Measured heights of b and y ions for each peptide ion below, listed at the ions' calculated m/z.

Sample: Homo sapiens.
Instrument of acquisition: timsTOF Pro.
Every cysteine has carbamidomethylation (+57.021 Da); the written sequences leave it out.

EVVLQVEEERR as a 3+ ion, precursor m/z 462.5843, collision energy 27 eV
295.156: 504 y(4)++
473.241: 305 y(7)++
529.783: 671 y(8)++
579.317: 999 y(9)++
589.305: 356 y(4)+
817.416: 513 y(6)+

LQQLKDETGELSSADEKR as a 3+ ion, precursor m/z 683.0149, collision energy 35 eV
242.150: 644 b(2)+
353.180: 376 y(6)++
370.208: 338 b(3)+
432.257: 634 y(3)+
453.238: 263 y(8)++
483.293: 387 b(4)+
546.270: 559 y(10)++
547.283: 553 y(4)+
596.794: 795 y(11)++
611.388: 430 b(5)+
618.321: 398 y(5)+
661.315: 795 y(12)++
671.846: 575 b(12)++
705.353: 999 y(6)+
726.414: 381 b(6)+
792.385: 758 y(7)+
839.418: 483 y(15)++
903.447: 575 y(16)++
905.469: 398 y(8)+
956.505: 392 b(8)+
1013.526: 269 b(9)+
1034.511: 338 y(9)+
1091.533: 548 y(10)+
1142.569: 252 b(10)+

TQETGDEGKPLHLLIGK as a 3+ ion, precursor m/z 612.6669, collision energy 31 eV
317.218: 767 y(3)+
359.156: 598 b(3)+
430.302: 598 y(4)+
538.353: 915 y(10)++
660.388: 999 y(12)++
680.445: 492 y(6)+
688.898: 929 y(13)++
739.422: 971 y(14)++
760.391: 703 b(14)++
803.944: 570 y(15)++
890.582: 542 y(8)+
1075.699: 429 y(10)+